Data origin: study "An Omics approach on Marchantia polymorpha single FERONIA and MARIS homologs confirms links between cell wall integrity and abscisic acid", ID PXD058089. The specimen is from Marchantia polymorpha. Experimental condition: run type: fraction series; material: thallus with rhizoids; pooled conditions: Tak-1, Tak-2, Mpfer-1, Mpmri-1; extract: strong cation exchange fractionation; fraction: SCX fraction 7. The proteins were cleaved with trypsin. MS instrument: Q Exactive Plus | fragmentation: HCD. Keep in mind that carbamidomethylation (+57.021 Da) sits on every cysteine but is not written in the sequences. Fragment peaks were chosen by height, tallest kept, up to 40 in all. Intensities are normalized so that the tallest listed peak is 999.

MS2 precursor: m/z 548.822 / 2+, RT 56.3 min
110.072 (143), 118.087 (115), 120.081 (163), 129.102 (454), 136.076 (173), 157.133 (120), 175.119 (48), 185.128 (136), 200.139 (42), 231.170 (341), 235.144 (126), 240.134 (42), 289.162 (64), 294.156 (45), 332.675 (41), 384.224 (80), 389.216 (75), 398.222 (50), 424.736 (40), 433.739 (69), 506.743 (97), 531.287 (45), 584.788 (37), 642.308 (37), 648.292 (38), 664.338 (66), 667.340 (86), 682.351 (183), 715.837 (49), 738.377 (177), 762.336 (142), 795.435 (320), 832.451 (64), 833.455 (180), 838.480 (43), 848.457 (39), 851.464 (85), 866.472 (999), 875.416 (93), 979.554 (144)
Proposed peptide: KPPGGGSTIALV
Probability correct: 90%
Modified residues: none
Elemental formula: C49H85N13O15
Backbone bonds with an ion: 4 of 11
Precursor neutral mass: 1095.629 Da
Order not shown by the fragments: K1-T8
Ions assigned:
866.47,b10
231.17,y2
795.44,b9
682.35,b8
979.55,b11
185.13,int(IA)
157.13,int(IA-CO)
118.09,y1
389.22,b9-H2O(2+)
433.74,b10(2+)
664.34,b8-H2O
398.22,b9(2+)
838.48,a10
332.68,b8-H2O(2+)
424.74,b10-H2O(2+)
848.46,b10-H2O